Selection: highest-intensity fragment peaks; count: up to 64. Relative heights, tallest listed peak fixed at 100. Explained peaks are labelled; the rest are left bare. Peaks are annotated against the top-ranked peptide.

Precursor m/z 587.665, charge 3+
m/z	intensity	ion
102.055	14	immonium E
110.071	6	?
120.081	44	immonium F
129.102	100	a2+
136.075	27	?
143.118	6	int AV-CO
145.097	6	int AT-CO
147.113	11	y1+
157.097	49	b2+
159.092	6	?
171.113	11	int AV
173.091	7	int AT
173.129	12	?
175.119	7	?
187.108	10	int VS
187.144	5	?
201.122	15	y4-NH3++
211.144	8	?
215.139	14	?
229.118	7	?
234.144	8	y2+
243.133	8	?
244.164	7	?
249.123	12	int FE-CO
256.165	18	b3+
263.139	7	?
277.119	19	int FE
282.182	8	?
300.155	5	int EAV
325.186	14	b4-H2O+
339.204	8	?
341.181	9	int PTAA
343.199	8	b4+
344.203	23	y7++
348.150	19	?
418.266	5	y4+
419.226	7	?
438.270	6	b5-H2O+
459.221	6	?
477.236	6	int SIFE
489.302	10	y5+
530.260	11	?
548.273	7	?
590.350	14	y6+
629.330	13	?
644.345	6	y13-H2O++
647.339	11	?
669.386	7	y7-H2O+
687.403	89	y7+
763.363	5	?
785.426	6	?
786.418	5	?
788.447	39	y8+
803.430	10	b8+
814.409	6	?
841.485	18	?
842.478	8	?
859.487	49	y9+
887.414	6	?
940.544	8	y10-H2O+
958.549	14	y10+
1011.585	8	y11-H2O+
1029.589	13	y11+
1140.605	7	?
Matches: {"GVVSIFEAVATPTAALSK": "confident"}
PTMs: none; Monoisotopic mass: 1759.9720 Da; Matched intensity: 72%; Cleavages seen: 13 of 17; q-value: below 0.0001; Neutral mass: 1759.973 Da

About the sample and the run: Protease: trypsin. Fragmentation by HCD; spectra measured on Orbitrap Exploris 480.